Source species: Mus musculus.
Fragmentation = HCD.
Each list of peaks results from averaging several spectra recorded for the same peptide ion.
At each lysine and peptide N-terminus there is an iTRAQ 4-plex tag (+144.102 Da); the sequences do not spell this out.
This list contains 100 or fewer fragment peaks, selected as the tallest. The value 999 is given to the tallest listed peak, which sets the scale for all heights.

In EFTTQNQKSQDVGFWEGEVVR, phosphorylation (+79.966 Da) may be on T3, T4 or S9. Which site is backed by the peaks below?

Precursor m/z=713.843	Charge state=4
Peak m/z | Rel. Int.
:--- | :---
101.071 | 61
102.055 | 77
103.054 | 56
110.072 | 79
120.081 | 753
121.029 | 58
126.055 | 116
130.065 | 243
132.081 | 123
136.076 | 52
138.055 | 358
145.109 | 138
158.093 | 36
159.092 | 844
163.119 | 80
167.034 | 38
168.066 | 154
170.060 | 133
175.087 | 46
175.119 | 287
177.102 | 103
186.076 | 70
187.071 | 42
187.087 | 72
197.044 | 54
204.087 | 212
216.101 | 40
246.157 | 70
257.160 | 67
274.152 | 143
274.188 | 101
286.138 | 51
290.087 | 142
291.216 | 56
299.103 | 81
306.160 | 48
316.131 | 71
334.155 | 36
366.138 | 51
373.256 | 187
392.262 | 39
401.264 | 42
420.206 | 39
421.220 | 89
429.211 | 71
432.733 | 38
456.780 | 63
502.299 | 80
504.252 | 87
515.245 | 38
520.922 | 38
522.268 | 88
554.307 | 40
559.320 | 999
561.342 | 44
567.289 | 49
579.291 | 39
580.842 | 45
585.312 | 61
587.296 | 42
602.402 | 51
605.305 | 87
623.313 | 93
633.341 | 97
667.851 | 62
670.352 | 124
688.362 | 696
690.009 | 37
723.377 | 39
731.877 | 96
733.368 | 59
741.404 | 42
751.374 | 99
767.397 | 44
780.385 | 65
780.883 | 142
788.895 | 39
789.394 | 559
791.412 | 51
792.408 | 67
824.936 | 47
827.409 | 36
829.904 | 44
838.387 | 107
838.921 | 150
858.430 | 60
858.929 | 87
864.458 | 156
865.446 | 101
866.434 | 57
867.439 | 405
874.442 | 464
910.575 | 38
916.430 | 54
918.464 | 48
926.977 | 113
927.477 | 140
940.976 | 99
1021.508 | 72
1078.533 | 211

The answer is S9, corresponding to EFTTQNQKS(ph)QDVGFWEGEVVR. Localization to S9 is in line with b4 at 623.313, b8++ at 633.341 and b5 at 751.374; localization to T4 is not. The site that agrees with b4 at 623.313, b8++ at 633.341 and b5 at 751.374 is S9 and not T3.

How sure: near certain, 99%
Peaks accounted for:
m/z 175.119: y1
m/z 274.188: y2
m/z 373.256: y3
m/z 502.299: y4
m/z 559.320: y5
m/z 688.362: y6
m/z 874.442: y7
m/z 1021.508: y8
m/z 1078.533: y9
m/z 274.152: b1
m/z 421.220: b2
m/z 522.268: b3
m/z 623.313: b4
m/z 751.374: b5
m/z 633.341: b8++
m/z 838.387: b11++
m/z 916.430: b13++
m/z 158.093: y1-NH3
m/z 257.160: y2-NH3
m/z 670.352: y6-H2O
m/z 429.211: y7-NH3++
m/z 605.305: b4-H2O
m/z 733.368: b5-H2O
m/z 667.851: b9-H3PO4++
m/z 731.877: b10-H3PO4++
m/z 789.394: b11-H3PO4++
m/z 838.921: b12-H3PO4++
m/z 867.439: b13-H3PO4++
m/z 940.976: b14-H3PO4++
m/z 246.157: a1
m/z 723.377: a5
m/z 187.071: int(EG)
m/z 286.138: int(GEV)
m/z 306.160: int(FW-CO)
m/z 316.131: int(WE)
m/z 334.155: int(FW)
m/z 401.264: int(QK)
m/z 101.071: imm(Q)
m/z 102.055: imm(E)
m/z 120.081: imm(F)
m/z 159.092: imm(W)
m/z 145.109: intact tag